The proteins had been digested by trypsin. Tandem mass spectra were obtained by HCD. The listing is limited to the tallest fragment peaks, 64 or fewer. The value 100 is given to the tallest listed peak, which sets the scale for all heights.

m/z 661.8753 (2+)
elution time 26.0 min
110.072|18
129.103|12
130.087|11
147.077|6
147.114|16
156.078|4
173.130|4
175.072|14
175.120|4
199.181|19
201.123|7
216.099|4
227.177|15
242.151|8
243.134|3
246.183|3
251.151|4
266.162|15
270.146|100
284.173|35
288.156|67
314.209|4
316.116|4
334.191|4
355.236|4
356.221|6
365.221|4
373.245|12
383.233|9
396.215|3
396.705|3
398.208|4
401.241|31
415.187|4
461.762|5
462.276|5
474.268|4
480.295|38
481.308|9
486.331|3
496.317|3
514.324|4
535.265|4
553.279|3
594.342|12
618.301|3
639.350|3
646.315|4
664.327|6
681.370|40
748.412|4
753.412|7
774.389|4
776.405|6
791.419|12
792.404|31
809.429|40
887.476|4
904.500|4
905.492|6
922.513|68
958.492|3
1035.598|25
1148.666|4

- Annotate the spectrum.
  147.114 = y1 +K; 284.173 = y2 +H; 480.295 = y4 +PV; 594.342 = y5 +N; 681.370 = y6 +S; 809.429 = y7 +Q; 922.513 = y8 +L; 461.762 = y8 2+; 1035.598 = y9 +L; 175.072 = b2 +SS; 288.156 = b3 +L; 401.241 = b4 +L; 514.324 = b5 +L; 129.103 = y1-H2O; 130.087 = y1-NH3; 266.162 = y2-H2O; 791.419 = y7-H2O; 792.404 = y7-NH3; 396.215 = y7-H2O 2+; 396.705 = y7-NH3 2+; 904.500 = y8-H2O; 905.492 = y8-NH3; 270.146 = b3-H2O; 496.317 = b5-H2O; 147.077 = a2; 373.245 = a4; 486.331 = a5; 173.130 = SL-CO internal; 199.181 = LL-CO internal; 201.123 = SL internal; 216.099 = QS internal; 227.177 = LL internal; 242.151 = LQ internal; 314.209 = SLL internal; 334.191 = PVH internal; 355.236 = LLQ internal; 398.208 = SNPV internal; 110.072 = imm(H)

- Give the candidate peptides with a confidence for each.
  SSLLLQSNPVHK
Probability correct: 0.99

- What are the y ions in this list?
  y1, y2, y4, y5, y6, y7, y8 and y9.